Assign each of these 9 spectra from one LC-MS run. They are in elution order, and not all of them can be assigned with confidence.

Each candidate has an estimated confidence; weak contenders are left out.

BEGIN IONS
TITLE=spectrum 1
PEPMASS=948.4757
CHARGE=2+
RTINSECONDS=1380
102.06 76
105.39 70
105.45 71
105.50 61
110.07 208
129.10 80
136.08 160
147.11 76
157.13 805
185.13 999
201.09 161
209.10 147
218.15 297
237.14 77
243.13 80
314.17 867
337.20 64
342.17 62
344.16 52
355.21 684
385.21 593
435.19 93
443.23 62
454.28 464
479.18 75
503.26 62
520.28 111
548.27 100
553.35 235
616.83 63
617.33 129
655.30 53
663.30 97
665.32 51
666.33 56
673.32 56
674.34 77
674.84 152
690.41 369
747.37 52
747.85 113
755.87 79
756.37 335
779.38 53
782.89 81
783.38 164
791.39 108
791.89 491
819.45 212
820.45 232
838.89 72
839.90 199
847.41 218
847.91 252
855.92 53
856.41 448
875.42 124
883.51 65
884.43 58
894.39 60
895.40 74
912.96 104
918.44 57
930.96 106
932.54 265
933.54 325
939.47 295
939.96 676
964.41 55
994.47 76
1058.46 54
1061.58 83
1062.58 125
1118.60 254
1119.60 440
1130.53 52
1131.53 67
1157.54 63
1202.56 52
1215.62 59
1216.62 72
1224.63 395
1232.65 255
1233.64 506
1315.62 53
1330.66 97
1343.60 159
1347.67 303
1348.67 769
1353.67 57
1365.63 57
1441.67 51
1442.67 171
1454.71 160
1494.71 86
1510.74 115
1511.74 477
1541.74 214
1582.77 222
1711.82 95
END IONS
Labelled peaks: 147.11: y1 +K, 218.15: y2 +A, 355.21: y3 +H, 454.28: y4 +V, 553.35: y5 +V, 690.41: y6 +H, 819.45: y7 +E, 932.54: y8 +L, 1061.58: y9 +E, 1118.60: y10 +G, 1233.64: y11 +N[Deamidated], 617.33: y11 2+, 1348.67: y12 +D, 674.84: y12 2+, 1511.74: y13 +Y, 756.37: y13 2+, 1582.77: y14 +A, 791.89: y14 2+, 1711.82: y15 +E, 856.41: y15 2+, 912.96: y16 2+ +L, 185.13: b2 +AL, 314.17: b3 +E, 385.21: b4 +A, 548.27: b5 +Y, 663.30: b6 +D, 964.41: b9 +N[Deamidated]GE, 1343.60: b12 +LEH, 1442.67: b13 +V, 1541.74: b14 +V, 839.90: b15 2+ +H, 875.42: b16 2+ +A, 129.10: y1-H2O, 337.20: y3-H2O, 1215.62: y11-H2O, 1216.62: y11-NH3, 1330.66: y12-H2O, 666.33: y12-NH3 2+, 1494.71: y13-NH3, 747.37: y13-H2O 2+, 747.85: y13-NH3 2+, 782.89: y14-H2O 2+, 783.38: y14-NH3 2+, 847.41: y15-H2O 2+, 847.91: y15-NH3 2+, 157.13: a2, 939.47: precursor-H2O 2+, 939.96: precursor-NH3 2+, 201.09: int(EA), 209.10: int(HA), 237.14: int(HV), 243.13: int(LE), 479.18: int(EAYD), 102.06: imm. E, 110.07: imm. H, 136.08: imm. Y
Putative peptide: ALEAYDN[Deamidated]GELEHVVHAK
Conf.: medium
Could also be: ALEAYDNGELEHVVHAK selected as M+1 - very low
Protein match: Phosphoenolpyruvate synthase (DVU_1833, Q72B07)
Residues: 634-650

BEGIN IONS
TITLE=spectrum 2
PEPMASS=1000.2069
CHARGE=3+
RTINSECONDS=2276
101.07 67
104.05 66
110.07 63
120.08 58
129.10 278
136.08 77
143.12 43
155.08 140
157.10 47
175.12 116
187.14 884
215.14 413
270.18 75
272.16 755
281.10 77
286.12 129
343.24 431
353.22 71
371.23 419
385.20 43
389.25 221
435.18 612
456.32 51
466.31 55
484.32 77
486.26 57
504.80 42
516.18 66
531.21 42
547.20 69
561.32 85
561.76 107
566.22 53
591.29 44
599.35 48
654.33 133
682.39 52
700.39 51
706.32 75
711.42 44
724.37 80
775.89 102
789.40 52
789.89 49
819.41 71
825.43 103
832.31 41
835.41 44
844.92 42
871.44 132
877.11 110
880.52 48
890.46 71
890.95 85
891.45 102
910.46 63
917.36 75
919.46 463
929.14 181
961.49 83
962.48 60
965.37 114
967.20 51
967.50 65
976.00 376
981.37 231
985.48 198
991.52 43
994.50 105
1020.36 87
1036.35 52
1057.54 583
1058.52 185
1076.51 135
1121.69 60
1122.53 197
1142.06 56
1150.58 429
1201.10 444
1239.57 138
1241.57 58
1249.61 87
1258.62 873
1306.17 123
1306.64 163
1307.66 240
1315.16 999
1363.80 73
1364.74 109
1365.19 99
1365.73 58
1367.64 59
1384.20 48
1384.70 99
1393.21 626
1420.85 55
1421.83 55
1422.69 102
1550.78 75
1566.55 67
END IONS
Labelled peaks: 175.12: y1 +R, 591.29: y5, 706.32: y6 +D, 819.41: y7 +I, 890.46: y8 +A, 961.49: y9 +A, 1076.51: y10 +D, 1239.57: y11 +Y, 1367.64: y12 +Q, 789.40: y14 2+ +PL, 504.80: b9 2+, 1121.69: b10 +L, 1363.80: b12 +LE, 1420.85: b13 +G, 101.07: imm. Q, 104.05: imm. M, 136.08: imm. Y
Putative peptide: IAKERAPELLLEGPLQYDAAIDMDVAR selected as M+1
Conf.: fairly high
Could also be: none
Modifications: none
Protein match: Phosphate acetyltransferase (pta, Q726S7)
Residues: 598-624

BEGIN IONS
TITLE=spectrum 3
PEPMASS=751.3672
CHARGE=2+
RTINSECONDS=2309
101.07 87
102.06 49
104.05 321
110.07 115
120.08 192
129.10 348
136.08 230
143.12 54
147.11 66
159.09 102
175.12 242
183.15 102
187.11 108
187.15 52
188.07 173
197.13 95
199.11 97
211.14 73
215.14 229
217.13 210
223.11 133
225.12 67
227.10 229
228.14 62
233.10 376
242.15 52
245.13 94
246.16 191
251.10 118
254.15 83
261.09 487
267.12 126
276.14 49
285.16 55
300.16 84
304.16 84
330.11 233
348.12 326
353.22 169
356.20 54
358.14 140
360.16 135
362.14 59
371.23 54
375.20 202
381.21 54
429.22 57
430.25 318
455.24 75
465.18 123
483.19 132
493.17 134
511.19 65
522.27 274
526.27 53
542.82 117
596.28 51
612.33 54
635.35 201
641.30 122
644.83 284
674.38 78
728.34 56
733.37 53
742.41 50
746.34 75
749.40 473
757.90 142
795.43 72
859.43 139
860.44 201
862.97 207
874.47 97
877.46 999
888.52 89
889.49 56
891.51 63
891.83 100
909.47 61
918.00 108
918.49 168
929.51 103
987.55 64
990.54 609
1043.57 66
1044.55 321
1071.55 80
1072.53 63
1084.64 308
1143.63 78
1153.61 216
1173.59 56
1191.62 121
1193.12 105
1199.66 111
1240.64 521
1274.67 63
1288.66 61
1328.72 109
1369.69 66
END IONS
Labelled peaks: 175.12: y1 +R, 304.16: y2 +E, 375.20: y3 +A, 522.27: y4 +F, 635.35: y5 +L, 749.40: y6 +N, 877.46: y7 +Q, 990.54: y8 +I, 1153.61: y9 +Y, 1240.64: y10 +S, 1369.69: y11 +E, 261.09: b2 +ME, 348.12: b3 +S, 511.19: b4 +Y, 860.44: y7-NH3, 330.11: b3-H2O, 233.10: a2, 483.19: a4, 223.11: int(SY-CO), 228.14: int(NL), 242.15: int(IQ), 251.10: int(SY), 101.07: imm. Q, 102.06: imm. E, 104.05: imm. M, 120.08: imm. F, 136.08: imm. Y
Putative peptide: MESYIQNLFAER selected as M+1
Conf.: high
Could also be: none
Modifications: none
Protein match: LL-diaminopimelate aminotransferase (dapL, Q6LX26)
Residues: 1-12

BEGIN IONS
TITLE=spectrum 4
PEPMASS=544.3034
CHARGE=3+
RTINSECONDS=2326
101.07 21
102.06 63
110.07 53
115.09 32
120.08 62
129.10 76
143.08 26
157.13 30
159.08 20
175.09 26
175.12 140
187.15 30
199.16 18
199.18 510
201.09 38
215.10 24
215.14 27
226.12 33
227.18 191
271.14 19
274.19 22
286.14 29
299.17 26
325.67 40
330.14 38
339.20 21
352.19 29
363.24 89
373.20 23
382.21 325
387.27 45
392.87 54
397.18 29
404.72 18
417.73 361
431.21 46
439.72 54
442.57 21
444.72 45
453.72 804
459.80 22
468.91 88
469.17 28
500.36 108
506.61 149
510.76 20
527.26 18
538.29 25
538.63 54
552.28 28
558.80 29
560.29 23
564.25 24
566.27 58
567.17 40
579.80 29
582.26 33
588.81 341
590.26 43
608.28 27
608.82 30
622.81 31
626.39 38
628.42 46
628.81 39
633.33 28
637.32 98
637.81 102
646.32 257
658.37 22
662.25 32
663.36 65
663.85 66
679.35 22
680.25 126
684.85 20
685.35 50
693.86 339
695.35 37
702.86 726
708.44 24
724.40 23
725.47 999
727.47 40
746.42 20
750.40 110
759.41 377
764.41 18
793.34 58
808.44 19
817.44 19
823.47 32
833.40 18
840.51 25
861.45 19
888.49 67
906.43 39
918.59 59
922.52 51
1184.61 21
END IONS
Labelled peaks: 175.12: y1 +R, 274.19: y2 +V, 387.27: y3 +I, 500.36: y4 +L, 628.42: y5 +Q, 725.47: y6 +P, 363.24: y6 2+, 439.72: y7 2+ +D[Cation:Ca], 560.29: y10 2+ +GAI, 588.81: y11 2+ +G, 646.32: y12 2+ +D, 702.86: y13 2+ +L, 468.91: y13 3+, 759.41: y14 2+ +L, 506.61: y14 3+, 227.18: b2 +LL, 906.43: b9, 708.44: y6-NH3, 431.21: y7-NH3 2+, 579.80: y11-H2O 2+, 637.32: y12-H2O 2+, 637.81: y12-NH3 2+, 693.86: y13-H2O 2+, 750.40: y14-H2O 2+, 199.18: a2, 538.29: precursor-H2O 3+, 538.63: precursor-NH3 3+, 226.12: int(PQ), 286.14: int(LDG), 299.17: int(GGAI), 339.20: int(PQL), 101.07: imm. Q
Putative peptide: LLLDGGAIDPQLIVR, carrying a calcium ion in place of two protons (+37.947 Da) at an undetermined site
Conf.: fairly high
Could also be: none
Protein match: Elongation factor 1-alpha (tuf, Q6LXI1)
Residues: 27-41

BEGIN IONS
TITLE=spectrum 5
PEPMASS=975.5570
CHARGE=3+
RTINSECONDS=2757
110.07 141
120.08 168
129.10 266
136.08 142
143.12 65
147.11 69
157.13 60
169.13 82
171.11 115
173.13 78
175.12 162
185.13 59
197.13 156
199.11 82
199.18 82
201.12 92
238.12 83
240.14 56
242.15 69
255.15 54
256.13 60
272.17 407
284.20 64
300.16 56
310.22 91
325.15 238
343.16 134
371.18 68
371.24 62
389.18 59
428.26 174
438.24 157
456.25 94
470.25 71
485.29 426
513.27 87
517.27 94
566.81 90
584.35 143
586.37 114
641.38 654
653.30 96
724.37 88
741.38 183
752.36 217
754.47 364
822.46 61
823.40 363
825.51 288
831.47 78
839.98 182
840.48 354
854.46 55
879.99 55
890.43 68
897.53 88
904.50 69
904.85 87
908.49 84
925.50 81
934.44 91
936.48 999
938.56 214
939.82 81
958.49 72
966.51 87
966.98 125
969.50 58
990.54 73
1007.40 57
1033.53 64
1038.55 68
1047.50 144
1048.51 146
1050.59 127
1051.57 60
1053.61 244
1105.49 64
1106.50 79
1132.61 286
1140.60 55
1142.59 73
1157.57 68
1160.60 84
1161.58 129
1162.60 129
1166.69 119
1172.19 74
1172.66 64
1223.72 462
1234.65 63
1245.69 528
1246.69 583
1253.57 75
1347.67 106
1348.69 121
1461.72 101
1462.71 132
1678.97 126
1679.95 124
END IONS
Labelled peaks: 175.12: y1 +R, 272.17: y2 +P, 371.24: y3 +V, 428.26: y4 +G, 485.29: y5 +G, 584.35: y6 +V, 641.38: y7 +G, 754.47: y8 +L, 825.51: y9 +A, 1053.61: y11 +DL, 1166.69: y12 +L, 1223.72: y13 +G, 1678.97: y18, 839.98: y18 2+, 201.12: b2 +LS, 653.30: b6, 752.36: b7 +V, 823.40: b8 +A, 936.48: b9 +I, 1033.53: b10 +P, 517.27: b10 2+, 1132.61: b11 +V, 566.81: b11 2+, 1245.69: b12 +I, 255.15: y2-NH3, 831.47: y18-NH3 2+, 173.13: a2, 724.37: a7, 908.49: a9, 143.12: int(VA-CO), 157.13: int(AI-CO), 169.13: int(PV-CO), 171.11: int(VA), 185.13: int(AI), 197.13: int(PV), 199.11: int(PT), 238.12: int(PTG-H2O), 242.15: int(ALG), 256.13: int(PTG), 284.20: int(VAI), 300.16: int(DLA), 310.22: int(IPV), 343.16: int(PTGS), 456.25: int(PTGSI), 513.27: int(PTGSIG), 110.07: imm. H, 840.48: y18 2+ 13C, 1246.69: b12 13C
Putative peptide: LSDEAHVAIPVIPTGSIGLDLALGVGGVPR selected as M+1
Conf.: high
Could also be: none
Modifications: none
Protein match: Protein RecA (recA, P62214)
Residues: 36-65

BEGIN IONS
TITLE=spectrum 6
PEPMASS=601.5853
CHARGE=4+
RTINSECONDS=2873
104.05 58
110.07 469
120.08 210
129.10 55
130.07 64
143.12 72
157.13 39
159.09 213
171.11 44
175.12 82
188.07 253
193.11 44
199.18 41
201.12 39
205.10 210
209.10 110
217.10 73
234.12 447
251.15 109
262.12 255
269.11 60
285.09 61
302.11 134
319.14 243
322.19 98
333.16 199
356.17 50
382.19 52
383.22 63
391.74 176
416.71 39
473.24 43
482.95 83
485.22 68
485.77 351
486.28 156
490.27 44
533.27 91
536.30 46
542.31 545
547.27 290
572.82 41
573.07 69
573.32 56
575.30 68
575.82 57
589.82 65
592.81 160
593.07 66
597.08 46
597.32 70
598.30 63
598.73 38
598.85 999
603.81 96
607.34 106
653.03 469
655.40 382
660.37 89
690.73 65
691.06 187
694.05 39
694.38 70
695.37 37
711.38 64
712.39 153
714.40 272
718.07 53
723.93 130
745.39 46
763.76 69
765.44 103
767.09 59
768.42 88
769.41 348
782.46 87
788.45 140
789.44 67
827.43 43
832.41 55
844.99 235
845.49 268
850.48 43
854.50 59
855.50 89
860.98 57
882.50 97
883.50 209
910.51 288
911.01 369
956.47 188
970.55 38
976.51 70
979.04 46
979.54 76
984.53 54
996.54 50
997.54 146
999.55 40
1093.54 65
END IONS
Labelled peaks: 175.12: y1 +R, 782.46: y7, 391.74: y7 2+, 485.77: y9 2+ +GM, 542.31: y10 2+ +L, 598.85: y11 2+ +L, 655.40: y12 2+ +I, 723.93: y13 2+ +H, 482.95: y13 3+, 788.45: y14 2+ +E, 844.99: y15 2+ +L, 910.51: y16 2+ +M, 607.34: y16 3+, 979.04: y17 2+ +H, 653.03: y17 3+, 690.73: y18 3+ +L, 714.40: y19 3+ +A, 262.12: b2 +NF, 333.16: b3 +A, 827.43: b7, 956.47: b8 +E, 1093.54: b9 +H, 547.27: b9 2+, 603.81: b10 2+ +I, 765.44: y7-NH3, 383.22: y7-NH3 2+, 234.12: a2, 597.08: precursor-NH3 4+, 143.12: int(LG-CO), 171.11: int(LG), 251.15: int(LH), 269.11: int(HM), 322.19: int(ALH), 382.19: int(LHM), 104.05: imm. M, 110.07: imm. H, 120.08: imm. F, 597.32: precursor-NH3 4+ 13C, 691.06: y18 3+ 13C, 845.49: y15 2+ 13C, 911.01: y16 2+ 13C, 979.54: y17 2+ 13C
Putative peptide: NFALHMLEHILLGMPGSPLRR selected as M+1
Conf.: high
Could also be: none
Modifications: none
Protein match: Peptidase, M16 family (DVU_0941, Q72DI8)
Residues: 292-312

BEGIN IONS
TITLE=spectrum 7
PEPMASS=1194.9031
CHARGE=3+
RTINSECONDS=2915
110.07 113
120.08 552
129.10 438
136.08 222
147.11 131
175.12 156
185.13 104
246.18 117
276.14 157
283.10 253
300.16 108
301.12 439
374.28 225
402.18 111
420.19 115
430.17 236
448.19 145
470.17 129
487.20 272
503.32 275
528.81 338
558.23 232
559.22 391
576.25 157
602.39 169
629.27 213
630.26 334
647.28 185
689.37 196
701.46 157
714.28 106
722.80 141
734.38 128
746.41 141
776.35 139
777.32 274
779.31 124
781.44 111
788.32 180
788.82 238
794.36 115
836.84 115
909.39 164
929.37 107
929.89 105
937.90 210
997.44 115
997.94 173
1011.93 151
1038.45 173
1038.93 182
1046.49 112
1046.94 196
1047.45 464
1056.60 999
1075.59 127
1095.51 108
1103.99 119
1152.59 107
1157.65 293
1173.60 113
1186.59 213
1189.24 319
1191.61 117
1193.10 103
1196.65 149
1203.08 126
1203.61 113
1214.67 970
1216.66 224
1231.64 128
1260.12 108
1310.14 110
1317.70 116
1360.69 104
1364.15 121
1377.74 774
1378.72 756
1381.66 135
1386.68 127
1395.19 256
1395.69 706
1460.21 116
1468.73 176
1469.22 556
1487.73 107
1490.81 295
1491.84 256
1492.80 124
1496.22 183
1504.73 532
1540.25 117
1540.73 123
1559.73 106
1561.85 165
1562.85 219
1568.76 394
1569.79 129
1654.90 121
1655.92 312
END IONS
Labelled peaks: 147.11: y1 +K, 246.18: y2 +V, 374.28: y3 +K, 503.32: y4 +E, 602.39: y5 +V, 701.46: y6 +V, 1056.60: y9 +PEE, 528.81: y9 2+, 1157.65: y10 +T, 1214.67: y11 +G, 1377.74: y12 +Y, 689.37: y12 2+, 1490.81: y13 +L, 1561.85: y14 +A, 781.44: y14 2+, 1191.61: y21 2+, 1260.12: y22 2+ +D[Cation:Na], 1395.19: y25 2+ +GNV, 1468.73: y26 2+ +F, 301.12: b3 +EGN, 448.19: b4 +F, 576.25: b6 +GA, 647.28: b7 +A, 794.36: b8 +F, 129.10: y1-H2O, 1196.65: y11-H2O, 1360.69: y12-NH3, 1386.68: y25-NH3 2+, 1460.21: y26-NH3 2+, 1559.73: y29-NH3 2+, 283.10: b3-H2O, 430.17: b4-H2O, 487.20: b5-H2O, 558.23: b6-H2O, 559.22: b6-NH3, 629.27: b7-H2O, 630.26: b7-NH3, 776.35: b8-H2O, 777.32: b8-NH3, 1046.49: b11-H2O, 1047.45: b11-NH3, 1189.24: precursor-NH3 3+, 185.13: int(AL), 276.14: int(FGA), 300.16: int(LEG), 120.08: imm. F, 136.08: imm. Y, 1395.69: y25 2+ 13C, 1562.85: y14 13C
Putative peptide: EGNFGAAFGNVDENMLEGFALYGTPEEVVEKVK with a sodium ion in place of a proton (+21.982 Da); the site is not settled
Conf.: fairly high
Could also be: none
Protein match: 5,10-methylenetetrahydromethanopterin reductase (mer, Q6M159)
Residues: 253-285

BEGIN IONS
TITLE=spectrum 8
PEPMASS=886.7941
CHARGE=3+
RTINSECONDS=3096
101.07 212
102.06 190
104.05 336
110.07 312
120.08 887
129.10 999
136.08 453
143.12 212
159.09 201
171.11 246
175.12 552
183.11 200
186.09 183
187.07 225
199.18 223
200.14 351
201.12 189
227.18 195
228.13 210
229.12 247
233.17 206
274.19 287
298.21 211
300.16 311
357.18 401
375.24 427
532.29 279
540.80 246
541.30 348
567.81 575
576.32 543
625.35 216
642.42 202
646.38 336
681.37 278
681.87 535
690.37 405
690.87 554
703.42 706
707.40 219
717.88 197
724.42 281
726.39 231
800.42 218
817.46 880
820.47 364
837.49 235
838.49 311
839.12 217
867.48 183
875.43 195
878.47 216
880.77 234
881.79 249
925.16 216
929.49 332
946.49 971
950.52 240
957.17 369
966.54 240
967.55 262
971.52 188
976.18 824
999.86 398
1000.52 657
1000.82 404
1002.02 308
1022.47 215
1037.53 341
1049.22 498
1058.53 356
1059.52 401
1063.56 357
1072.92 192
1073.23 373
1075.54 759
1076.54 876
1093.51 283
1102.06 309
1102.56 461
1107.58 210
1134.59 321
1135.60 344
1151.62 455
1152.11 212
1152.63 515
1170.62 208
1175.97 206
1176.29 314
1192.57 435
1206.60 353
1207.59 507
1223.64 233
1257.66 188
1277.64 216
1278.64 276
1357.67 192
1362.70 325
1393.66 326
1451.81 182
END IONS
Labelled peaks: 175.12: y1 +R, 274.19: y2 +V, 375.24: y3 +T, 646.38: y6 +GTL, 703.42: y7 +G, 817.46: y8 +N, 946.49: y9 +E, 1075.54: y10 +E, 1206.60: y11 +M, 228.13: b2 +QV, 625.35: b5 +FLH, 724.42: b6 +V, 837.49: b7 +I, 966.54: b8 +E, 540.80: b9 2+ +N, 1151.62: b10 +A, 576.32: b10 2+, 690.37: b12 2+ +LD, 800.42: y8-NH3, 929.49: y9-NH3, 1058.53: y10-NH3, 1076.54: y20-NH3 2+, 707.40: b6-NH3, 820.47: b7-NH3, 1063.56: b9-NH3, 532.29: b9-NH3 2+, 1134.59: b10-NH3, 567.81: b10-NH3 2+, 1362.70: b12-NH3, 681.37: b12-H2O 2+, 101.07: a1, 200.14: a2, 183.11: int(TV-H2O), 186.09: int(NA), 187.07: int(DA), 201.12: int(TV), 229.12: int(LD), 300.16: int(ALD), 357.18: int(IEN), 102.06: imm. E, 104.05: imm. M, 110.07: imm. H, 120.08: imm. F, 541.30: b9 2+ 13C, 681.87: b12-H2O 2+ 13C, 690.87: b12 2+ 13C, 838.49: b7 13C, 967.55: b8 13C, 1059.52: y10-NH3 13C, 1135.60: b10-NH3 13C, 1152.63: b10 13C
Putative peptide: QVFLHVIENALDAMEENGGTLTVR selected as M+2
Conf.: high
Could also be: none
Modifications: none
Protein match: histidine kinase (DVU_2967, Q726Y9)
Residues: 259-282

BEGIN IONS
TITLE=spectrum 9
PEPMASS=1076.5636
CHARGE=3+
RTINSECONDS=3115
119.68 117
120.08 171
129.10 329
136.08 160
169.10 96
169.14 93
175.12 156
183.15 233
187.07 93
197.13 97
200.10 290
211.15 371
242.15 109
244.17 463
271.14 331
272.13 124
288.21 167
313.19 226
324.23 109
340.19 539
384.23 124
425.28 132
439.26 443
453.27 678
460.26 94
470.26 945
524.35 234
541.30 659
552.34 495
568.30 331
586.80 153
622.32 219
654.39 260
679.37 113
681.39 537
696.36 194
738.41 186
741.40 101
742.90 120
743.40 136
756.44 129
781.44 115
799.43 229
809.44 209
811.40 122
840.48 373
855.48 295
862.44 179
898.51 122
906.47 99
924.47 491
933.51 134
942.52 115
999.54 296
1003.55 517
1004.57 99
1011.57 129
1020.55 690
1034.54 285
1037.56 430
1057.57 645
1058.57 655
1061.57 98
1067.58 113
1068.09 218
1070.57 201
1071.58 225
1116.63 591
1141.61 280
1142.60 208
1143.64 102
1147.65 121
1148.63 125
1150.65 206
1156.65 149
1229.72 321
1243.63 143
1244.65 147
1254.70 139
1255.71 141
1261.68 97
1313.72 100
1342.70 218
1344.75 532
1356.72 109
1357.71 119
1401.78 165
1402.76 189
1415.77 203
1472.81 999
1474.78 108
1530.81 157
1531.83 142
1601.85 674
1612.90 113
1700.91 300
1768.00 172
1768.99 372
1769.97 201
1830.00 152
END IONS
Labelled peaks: 175.12: y1 +R, 288.21: y2 +L, 1057.57: y9, 1156.65: y10 +V, 1342.70: y12 +GE, 1530.81: y14 +ST, 187.07: b2 +DA, 756.44: b8, 586.80: b12 2+, 1243.63: b13 +A, 622.32: b13 2+, 1356.72: b14 +L, 742.90: b15 2+ +Q, 799.43: b16 2+ +L, 942.52: y8-H2O, 738.41: b8-H2O, 1070.57: precursor-NH3 3+, 743.40: b15 2+ 13C, 1058.57: y9 13C, 1244.65: b13 13C
Putative peptide: DAGTKVALTGEEALQLVSTGEVPDVMVLDLR selected as M+1
Conf.: fairly high
Could also be: none
Modifications: none
Protein match: Response regulator (DVU_2966, Q726Z0)
Residues: 27-57

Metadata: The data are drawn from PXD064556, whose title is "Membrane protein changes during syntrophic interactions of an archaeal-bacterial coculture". The study's record names Nitratidesulfovibrio vulgaris str. Hildenborough and Methanococcus maripaludis S2. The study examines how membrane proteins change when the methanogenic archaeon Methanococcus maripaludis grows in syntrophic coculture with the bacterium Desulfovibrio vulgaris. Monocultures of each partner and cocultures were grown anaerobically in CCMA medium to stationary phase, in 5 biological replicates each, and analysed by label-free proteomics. Sample conditions: material: whole cells; medium: CCMA medium, anaerobic, 37 °C; time: stationary phase. Proteolysis: trypsin. Instrument: Orbitrap Exploris 480; fragmentation: HCD.